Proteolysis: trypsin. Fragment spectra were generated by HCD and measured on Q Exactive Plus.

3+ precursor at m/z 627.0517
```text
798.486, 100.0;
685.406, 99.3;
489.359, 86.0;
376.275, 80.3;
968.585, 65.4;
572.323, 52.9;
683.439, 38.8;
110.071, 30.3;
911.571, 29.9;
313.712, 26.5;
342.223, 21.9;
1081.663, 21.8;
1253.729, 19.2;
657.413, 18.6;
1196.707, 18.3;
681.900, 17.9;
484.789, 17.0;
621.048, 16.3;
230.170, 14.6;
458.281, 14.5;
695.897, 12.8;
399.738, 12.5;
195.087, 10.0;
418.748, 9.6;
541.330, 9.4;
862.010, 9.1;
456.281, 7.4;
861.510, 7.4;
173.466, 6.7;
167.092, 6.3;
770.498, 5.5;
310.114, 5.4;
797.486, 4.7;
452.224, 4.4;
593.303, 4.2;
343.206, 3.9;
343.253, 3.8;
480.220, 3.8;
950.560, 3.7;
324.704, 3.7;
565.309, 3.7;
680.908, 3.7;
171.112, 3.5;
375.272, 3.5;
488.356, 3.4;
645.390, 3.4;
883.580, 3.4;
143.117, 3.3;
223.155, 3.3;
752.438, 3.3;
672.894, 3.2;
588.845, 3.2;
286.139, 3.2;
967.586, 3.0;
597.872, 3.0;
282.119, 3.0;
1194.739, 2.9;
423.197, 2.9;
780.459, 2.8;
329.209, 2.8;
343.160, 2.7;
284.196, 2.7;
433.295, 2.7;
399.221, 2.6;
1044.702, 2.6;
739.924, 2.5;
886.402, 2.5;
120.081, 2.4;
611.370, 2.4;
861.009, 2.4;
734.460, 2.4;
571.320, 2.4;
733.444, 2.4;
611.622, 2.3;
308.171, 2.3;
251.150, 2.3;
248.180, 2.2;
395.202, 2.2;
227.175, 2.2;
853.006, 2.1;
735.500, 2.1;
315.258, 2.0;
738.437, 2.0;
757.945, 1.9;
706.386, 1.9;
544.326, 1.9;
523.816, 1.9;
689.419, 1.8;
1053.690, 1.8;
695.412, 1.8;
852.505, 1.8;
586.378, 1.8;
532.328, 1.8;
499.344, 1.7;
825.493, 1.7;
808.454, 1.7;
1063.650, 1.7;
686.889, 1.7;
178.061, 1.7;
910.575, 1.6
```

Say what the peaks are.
[(376.28, "y1"), (489.36, "y2"), (313.71, "y3(2+)"), (683.44, "y4"), (342.22, "y4(2+)"), (399.74, "y5(2+)"), (456.28, "y6(2+)"), (484.79, "y7(2+)"), (541.33, "y8(2+)"), (1194.74, "y9"), (597.87, "y9(2+)"), (343.25, "b1"), (458.28, "b2"), (572.32, "b3"), (685.41, "b4"), (798.49, "b5"), (911.57, "b6"), (1196.71, "b9"), (1253.73, "b10"), (695.90, "b11(2+)"), (752.44, "b12(2+)"), (780.46, "y5-H2O"), (950.56, "y7-H2O"), (1063.65, "y8-H2O"), (532.33, "y8-H2O(2+)"), (686.89, "b11-H2O(2+)"), (315.26, "a1"), (544.33, "a3"), (657.41, "a4"), (770.50, "a5"), (883.58, "a6"), (621.05, "precursor-H2O(3+)"), (143.12, "LG-CO internal"), (167.09, "GH-CO internal"), (171.11, "LG internal"), (195.09, "GH internal"), (223.16, "HI-CO internal"), (227.18, "IL internal"), (251.15, "HI internal"), (284.20, "LLG internal"), (286.14, "GLD internal"), (308.17, "GHI internal"), (310.11, "DGH internal"), (343.16, "DNI internal"), (399.22, "LGLD internal"), (423.20, "LDGH internal"), (110.07, "H immonium"), (230.17, "cleaved tag")]

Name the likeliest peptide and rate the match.
(tmt)-LDNILLGLDGHIK(tmt) (0.99)

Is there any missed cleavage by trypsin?
It has none.

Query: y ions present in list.
y1, y2, y3, y4, y5, y6, y7, y8 and y9.

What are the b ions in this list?
b1, b2, b3, b4, b5, b6, b9, b10, b11 and b12.